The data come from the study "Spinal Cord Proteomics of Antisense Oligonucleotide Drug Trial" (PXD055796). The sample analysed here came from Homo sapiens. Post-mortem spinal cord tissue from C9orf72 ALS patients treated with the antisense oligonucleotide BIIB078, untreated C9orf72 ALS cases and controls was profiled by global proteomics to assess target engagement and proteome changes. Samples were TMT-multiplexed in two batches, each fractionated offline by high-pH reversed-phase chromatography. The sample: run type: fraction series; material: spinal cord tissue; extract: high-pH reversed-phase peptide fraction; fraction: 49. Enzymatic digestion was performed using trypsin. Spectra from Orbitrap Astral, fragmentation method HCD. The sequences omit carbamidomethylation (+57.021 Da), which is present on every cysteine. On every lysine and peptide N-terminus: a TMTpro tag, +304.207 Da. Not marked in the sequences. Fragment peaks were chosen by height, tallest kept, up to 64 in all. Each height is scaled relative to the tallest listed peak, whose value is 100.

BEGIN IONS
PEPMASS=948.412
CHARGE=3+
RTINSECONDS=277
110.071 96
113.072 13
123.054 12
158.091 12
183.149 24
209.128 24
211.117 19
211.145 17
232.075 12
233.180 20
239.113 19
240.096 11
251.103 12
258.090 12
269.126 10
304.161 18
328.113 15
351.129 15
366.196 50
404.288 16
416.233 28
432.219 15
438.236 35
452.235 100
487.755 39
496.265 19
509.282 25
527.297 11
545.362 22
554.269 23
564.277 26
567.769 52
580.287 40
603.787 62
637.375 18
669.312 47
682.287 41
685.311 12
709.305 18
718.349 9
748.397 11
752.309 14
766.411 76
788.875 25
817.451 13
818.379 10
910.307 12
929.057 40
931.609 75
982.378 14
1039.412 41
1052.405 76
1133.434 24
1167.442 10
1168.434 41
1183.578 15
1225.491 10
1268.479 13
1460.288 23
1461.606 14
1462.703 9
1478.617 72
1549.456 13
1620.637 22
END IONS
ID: CLSTHACACPLTDAECVECER (99%)
Mods: only the fixed ones
Monoisotopic mass: 2842.2137 Da
Cleavages seen: 10 of 20
Observed mass: 2842.214 Da
Annotation: b(5) 2+ 452.24; imm. H 110.07; y(8) 1052.41; b(4) 766.41; y(12) 1478.62; b(7) 2+ 567.77; y(11)-H2O 2+ 682.29; y(17) 2+ 1039.41; b(6) 2+ 487.76; int PL-CO 183.15; y(19) 2+ 1133.43; y(13)-H2O 1620.64; int TH 239.11; int TH-CO 211.12; a(3) 637.38; y(2) 304.16; int PL 211.15; y(12)-NH3 1461.61; y(10) 1268.48; int CP 258.09; int AC 232.08; y(1)-NH3 158.09; b(4)-H2O 748.40; y(9) 1167.44